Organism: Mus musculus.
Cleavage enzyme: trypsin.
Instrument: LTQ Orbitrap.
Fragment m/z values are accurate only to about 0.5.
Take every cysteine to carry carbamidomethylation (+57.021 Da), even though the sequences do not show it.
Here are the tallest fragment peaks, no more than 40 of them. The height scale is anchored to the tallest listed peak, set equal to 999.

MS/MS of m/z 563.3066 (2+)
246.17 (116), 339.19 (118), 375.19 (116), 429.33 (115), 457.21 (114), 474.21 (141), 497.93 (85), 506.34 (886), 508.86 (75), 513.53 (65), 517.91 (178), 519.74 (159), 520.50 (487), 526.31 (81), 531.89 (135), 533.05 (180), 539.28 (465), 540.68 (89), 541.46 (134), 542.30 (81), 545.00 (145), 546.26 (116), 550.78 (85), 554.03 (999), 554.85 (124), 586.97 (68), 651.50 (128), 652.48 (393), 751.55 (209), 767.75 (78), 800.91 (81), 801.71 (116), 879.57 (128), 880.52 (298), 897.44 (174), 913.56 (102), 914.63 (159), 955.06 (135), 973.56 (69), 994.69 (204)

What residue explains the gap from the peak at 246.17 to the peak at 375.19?
The spacing comes out at 129.02. That corresponds to glutamate (E), residue mass 129.04.

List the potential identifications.
#1 MNEVISLWK(+6): very strong, 99%

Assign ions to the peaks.
246.17: b2
339.19: y2
375.19: b3
457.21: b4-NH3
474.21: b4
497.93: y8++
539.28: y4
554.03: prec-H2O++
652.48: y5
751.55: y6
880.52: y7
973.56: b8
994.69: y8

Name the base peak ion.
m/z 554.03 is identified as prec-H2O++, representing the whole peptide after loss of water.

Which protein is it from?
Spectrin alpha chain, non-erythrocytic 1 (Sptan1, P16546), residues 653 to 661.